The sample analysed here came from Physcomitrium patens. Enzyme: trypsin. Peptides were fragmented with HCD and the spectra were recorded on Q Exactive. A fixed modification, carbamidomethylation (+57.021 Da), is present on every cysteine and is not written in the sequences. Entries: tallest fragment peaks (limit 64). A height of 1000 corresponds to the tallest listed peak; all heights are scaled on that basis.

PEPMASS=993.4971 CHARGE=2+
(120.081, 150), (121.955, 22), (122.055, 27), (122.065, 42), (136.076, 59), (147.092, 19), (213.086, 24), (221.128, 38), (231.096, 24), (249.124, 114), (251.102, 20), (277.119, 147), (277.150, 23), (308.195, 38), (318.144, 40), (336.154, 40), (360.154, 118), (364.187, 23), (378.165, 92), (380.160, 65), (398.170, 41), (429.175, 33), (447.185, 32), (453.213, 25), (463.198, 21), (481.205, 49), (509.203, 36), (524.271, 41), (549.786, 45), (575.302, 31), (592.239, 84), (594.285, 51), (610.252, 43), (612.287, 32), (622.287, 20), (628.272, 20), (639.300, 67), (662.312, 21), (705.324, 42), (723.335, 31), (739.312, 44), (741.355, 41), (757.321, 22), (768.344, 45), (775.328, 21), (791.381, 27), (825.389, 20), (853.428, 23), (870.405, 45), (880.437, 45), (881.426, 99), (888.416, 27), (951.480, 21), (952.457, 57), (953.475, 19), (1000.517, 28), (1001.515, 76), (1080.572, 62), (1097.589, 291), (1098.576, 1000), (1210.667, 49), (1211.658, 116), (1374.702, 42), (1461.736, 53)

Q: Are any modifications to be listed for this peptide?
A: Negative.

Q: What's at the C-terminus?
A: The residue is lysine (K).

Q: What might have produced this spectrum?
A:
* FETFSYLPPLTDDEIAK, firm, 99%

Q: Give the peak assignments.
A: imm. F (120.081), imm. Y (136.076), internal ET-H2O (213.086), internal ET (231.096), a2 (249.124), internal SY (251.102), b2 (277.119), internal LPP (308.195), internal TFS-H2O (318.144), internal TFS (336.154), b3-H2O (360.154), internal SYL (364.187), b3 (378.165), internal FSY-H2O (380.160), internal FSY (398.170), internal PPLTD (524.271), y10^2 (549.786), y5 (575.302), internal PPLTDD (639.300), b6-H2O (757.321), b6 (775.328), y7 (791.381), b7-H2O (870.405), b7 (888.416), y9 (1001.515), y10-H2O (1080.572), y10 (1098.576), y11 (1211.658), y12 (1374.702), y13 (1461.736)

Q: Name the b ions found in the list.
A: b2, b3, b6 and b7.

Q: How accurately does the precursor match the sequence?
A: The error is +6.4 ppm relative to the theoretical m/z of 993.4908.

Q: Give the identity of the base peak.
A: It is y10 at m/z 1098.576: the last 10 residues (PPLTDDEIAK), charge 1+.

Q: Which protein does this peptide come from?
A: Ribulose bisphosphate carboxylase small subunit, chloroplastic (LOC112280678, A9TT85), residues 72 to 88.